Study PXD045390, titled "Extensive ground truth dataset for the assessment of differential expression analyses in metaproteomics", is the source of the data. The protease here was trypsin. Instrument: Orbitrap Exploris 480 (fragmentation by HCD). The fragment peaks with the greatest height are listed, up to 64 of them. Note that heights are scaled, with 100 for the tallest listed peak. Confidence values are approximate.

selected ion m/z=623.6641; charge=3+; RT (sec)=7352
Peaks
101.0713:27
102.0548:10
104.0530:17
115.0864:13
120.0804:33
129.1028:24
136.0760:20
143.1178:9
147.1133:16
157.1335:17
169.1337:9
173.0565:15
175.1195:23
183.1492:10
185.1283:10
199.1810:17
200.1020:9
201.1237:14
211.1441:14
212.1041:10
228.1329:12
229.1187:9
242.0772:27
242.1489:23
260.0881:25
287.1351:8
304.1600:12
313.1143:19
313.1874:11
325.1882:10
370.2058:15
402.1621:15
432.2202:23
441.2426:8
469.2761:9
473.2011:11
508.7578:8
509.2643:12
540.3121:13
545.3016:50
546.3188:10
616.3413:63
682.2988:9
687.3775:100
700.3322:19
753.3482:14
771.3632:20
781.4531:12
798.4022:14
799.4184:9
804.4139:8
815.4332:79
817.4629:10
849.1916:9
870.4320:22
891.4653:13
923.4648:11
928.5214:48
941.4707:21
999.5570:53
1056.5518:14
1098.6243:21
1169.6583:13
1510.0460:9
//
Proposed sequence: DGSAAAGGLAVALQAALQER (0.99)
PTMs: none | Chemical formula: C78H133N25O28 | Precursor mass error: -2.5 ppm | Bond coverage: 15 of 19 | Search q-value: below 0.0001 | Observed mass: 1867.970 Da | Order taken from the database: D1-G2, G7-L9
Ion assignments:
ion	m/z
imm(Q)	101.0713
imm(E)	102.0548
internal-LA-CO	157.1335
b2	173.0565
y1	175.1195
internal-LA	185.1283
internal-QA	200.1020
internal-GGL	228.1329
b3-H2O	242.0772
internal-LQ	242.1489
b3	260.0881
y2-NH3	287.1351
y2	304.1600
b4-H2O	313.1143
internal-ALQ	313.1874
b5	402.1621
y3	432.2202
b6	473.2011
y4	545.3016
y5	616.3413
y6	687.3775
b9	700.3322
b10-H2O	753.3482
b10	771.3632
y7-NH3	798.4022
y7	815.4332
b11	870.4320
b12-H2O	923.4648
y8	928.5214
b12	941.4707
y9	999.5570
y10	1098.6243
y11	1169.6583